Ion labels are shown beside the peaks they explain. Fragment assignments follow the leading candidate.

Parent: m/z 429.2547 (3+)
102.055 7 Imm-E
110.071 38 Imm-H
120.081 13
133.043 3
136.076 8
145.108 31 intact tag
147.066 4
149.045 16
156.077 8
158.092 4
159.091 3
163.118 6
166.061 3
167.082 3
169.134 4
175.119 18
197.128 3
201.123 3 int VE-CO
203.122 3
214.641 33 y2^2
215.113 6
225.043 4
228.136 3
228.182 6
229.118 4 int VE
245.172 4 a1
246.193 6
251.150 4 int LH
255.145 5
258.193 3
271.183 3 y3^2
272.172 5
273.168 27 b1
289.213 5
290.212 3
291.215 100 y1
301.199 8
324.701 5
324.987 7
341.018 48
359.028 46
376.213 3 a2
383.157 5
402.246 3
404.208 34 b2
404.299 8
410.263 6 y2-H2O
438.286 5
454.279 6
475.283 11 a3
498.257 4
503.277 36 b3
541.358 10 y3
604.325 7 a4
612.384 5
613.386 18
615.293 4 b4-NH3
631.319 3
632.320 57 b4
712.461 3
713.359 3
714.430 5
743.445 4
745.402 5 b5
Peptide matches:
* [iTRAQ4plex]-QMVEILHK[iTRAQ4plex]: 0.99
Error: -3.5 ppm | Bonds covered: 7 of 7 | Protein match: Glutaredoxin-3 (Glrx3, Q9CQM9) | Species: Mus musculus

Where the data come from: The sample analysed here came from Mus musculus. Conditions of this sample: material: sperm; itraq mix: Cmtm4 knockout and wild type. Peptides were generated by digestion with trypsin. Which instrument? Q Exactive.